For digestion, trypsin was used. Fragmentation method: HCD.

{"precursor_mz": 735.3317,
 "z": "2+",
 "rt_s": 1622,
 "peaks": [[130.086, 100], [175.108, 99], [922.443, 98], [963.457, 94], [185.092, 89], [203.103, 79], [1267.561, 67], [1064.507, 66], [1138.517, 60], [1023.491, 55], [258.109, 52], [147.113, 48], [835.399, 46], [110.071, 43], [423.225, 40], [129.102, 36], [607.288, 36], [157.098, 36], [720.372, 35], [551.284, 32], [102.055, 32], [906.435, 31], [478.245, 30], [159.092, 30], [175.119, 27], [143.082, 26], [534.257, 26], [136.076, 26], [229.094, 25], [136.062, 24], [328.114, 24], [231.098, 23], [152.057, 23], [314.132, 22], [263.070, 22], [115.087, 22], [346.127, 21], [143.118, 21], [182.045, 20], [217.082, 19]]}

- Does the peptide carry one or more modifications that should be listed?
  No.

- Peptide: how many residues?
  Its length is 12 residues.

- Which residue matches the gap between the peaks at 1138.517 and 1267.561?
  Here the gap is 129.044, a match for glutamate (E) with its residue mass of 129.043.

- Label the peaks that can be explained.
  y1 +K 147.113, y3 +FE 423.225, y4 +Q 551.284, y7 +WGQ 922.443, y8 +T 1023.491, y9 +D 1138.517, y10 +E 1267.561, b2 +TT 203.103, y1-H2O 129.102, y1-NH3 130.086, y4-NH3 534.257, b2-H2O 185.092, b3-H2O 314.132, a2 175.108, int DT 217.082, int TE 231.098, int TED-H2O 328.114, int TED 346.127, imm E 102.055, imm W 159.092

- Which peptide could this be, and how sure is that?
  TTEDTWGQQFEK [near certain, 99%]

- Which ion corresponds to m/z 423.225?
  m/z 423.225 represents y3, namely the last 3 residues (FEK), charge 1+.

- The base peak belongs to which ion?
  mz=130.086; ion=y1-NH3; description=the last residue (K), charge 1+ after loss of ammonia

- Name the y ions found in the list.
  y1, y3, y4, y7, y8, y9 and y10.

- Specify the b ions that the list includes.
  b2.